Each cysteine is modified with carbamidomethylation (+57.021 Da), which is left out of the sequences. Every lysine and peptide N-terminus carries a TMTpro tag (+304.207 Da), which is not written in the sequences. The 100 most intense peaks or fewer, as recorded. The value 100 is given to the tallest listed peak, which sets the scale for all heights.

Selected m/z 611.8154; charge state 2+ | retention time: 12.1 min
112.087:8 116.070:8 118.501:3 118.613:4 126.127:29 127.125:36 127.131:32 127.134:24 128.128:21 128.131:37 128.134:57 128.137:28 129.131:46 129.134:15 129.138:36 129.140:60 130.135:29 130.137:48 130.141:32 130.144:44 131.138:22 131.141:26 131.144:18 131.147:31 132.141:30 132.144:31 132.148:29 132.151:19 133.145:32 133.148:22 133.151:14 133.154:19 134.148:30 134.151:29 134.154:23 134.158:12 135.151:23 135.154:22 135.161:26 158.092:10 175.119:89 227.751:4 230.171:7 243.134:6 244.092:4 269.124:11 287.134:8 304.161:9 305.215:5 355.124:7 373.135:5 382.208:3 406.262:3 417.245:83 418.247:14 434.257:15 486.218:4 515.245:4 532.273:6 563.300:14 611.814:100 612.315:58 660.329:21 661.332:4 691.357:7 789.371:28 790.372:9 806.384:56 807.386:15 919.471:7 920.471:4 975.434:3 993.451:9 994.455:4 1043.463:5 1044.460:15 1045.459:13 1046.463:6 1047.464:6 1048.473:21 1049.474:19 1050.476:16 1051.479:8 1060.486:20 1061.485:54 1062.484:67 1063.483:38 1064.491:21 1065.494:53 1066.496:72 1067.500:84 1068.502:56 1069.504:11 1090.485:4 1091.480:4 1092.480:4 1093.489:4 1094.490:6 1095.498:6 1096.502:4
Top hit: EEQDLER
ID confidence: confident, 99%
Mods: only the fixed ones; Error: +0.1 ppm; Share of listed intensity explained: 70%; Measured neutral mass: 1221.616 Da; Residues the ladder does not order: none
Peak annotations: Imm-R-17 112.087, reporter 126.127, reporter 127.125, reporter 127.131, reporter 127.134, reporter 128.128, reporter 128.131, reporter 128.134, reporter 128.137, reporter 129.131, reporter 129.134, reporter 129.138, reporter 129.140, reporter 130.135, reporter 130.137, reporter 130.141, reporter 130.144, reporter 131.138, reporter 131.141, reporter 131.144, reporter 131.147, reporter 132.141, reporter 132.144, reporter 132.148, reporter 132.151, reporter 133.145, reporter 133.148, reporter 133.151, reporter 133.154, reporter 134.148, reporter 134.151, reporter 134.154, reporter 134.158, reporter 135.151, reporter 135.154, reporter 135.161, y1-17 158.092, y1 175.119, y2-17 287.134, y2 304.161, tag ion 305.215, int. EQD-18 355.124, int. EQD 373.135, a1 406.262, y3 417.245, y3 isotope 418.247, b1 434.257, int. EQDL 486.218, y4-17 515.245, y4 532.273, b2 563.300, prec(2+) 611.814, prec(2+) isotope 612.315, y5 660.329, y5 isotope 661.332, b3 691.357, y6 789.371, y6 isotope 790.372, b4 806.384, b4 isotope 807.386, b5 919.471, b5 isotope 920.471

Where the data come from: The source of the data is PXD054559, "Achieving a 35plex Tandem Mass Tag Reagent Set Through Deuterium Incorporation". Sample: Homo sapiens. Experimental condition: material: cells. The digest was prepared with trypsin. Peptides were fragmented with HCD.